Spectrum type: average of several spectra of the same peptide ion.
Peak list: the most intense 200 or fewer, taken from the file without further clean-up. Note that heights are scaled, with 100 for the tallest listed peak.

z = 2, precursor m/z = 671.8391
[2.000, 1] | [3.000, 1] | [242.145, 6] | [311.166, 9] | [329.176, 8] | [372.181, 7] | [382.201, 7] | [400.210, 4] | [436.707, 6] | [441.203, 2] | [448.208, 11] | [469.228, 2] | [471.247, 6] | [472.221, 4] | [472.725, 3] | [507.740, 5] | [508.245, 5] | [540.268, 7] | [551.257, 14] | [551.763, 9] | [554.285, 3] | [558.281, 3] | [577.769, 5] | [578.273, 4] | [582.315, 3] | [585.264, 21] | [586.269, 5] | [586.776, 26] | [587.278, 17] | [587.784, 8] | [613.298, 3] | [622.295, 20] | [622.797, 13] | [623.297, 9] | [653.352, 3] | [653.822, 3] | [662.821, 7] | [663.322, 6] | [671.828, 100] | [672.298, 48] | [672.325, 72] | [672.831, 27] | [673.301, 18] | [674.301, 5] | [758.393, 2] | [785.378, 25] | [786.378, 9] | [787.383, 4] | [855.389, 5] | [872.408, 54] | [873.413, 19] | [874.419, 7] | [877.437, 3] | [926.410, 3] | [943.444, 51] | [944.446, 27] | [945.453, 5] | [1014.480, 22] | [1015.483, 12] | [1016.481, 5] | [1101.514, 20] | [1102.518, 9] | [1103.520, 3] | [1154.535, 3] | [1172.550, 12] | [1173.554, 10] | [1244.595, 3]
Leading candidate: VAASAASISHGSER (very high)
PTMs: none
Molecular formula: C54H91N19O21
Calculated monoisotopic mass: 1341.6637 Da
Explained intensity: 89%
Order not fixed by the main ion series: I8-S9, G11-R14
Ions assigned: 448.208: y4, 585.264: y5 +H, 785.378: y7 +IS, 872.408: y8 +S, 436.707: y8++, 943.444: y9 +A, 472.221: y9++, 1014.480: y10 +A, 507.740: y10++, 1101.514: y11 +S, 551.257: y11++, 1172.550: y12 +A, 586.776: y12++, 622.295: y13++ +A, 242.145: b3 +VAA, 329.176: b4 +S, 400.210: b5 +A, 471.247: b6 +A, 558.281: b7 +S, 758.393: b9 +IS, 855.389: y8-NH3, 926.410: y9-NH3, 1154.535: y12-H2O, 577.769: y12-H2O++, 311.166: b4-H2O, 382.201: b5-H2O, 540.268: b7-H2O, 653.352: b8-H2O, 877.437: b10-H2O, 662.821: prec-H2O++, 671.828: prec++, 472.725: y9++ 13C, 508.245: y10++ 13C, 551.763: y11++ 13C, 578.273: y12-H2O++ 13C, 586.269: y5 13C, 587.278: y12++ 13C, 587.784: y12++ 13C2, 622.797: y13++ 13C, 623.297: y13++ 13C2, 663.322: prec-H2O++ 13C, 672.325: prec++ 13C, 672.831: prec++ 13C2, 786.378: y7 13C, 787.383: y7 13C2, 873.413: y8 13C, 874.419: y8 13C2, 944.446: y9 13C, 945.453: y9 13C2, 1015.483: y10 13C, 1016.481: y10 13C2, 1102.518: y11 13C, 1103.520: y11 13C2, 1173.554: y12 13C

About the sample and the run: The biological material was derived from Zea mays. Fragmentation technique: CID.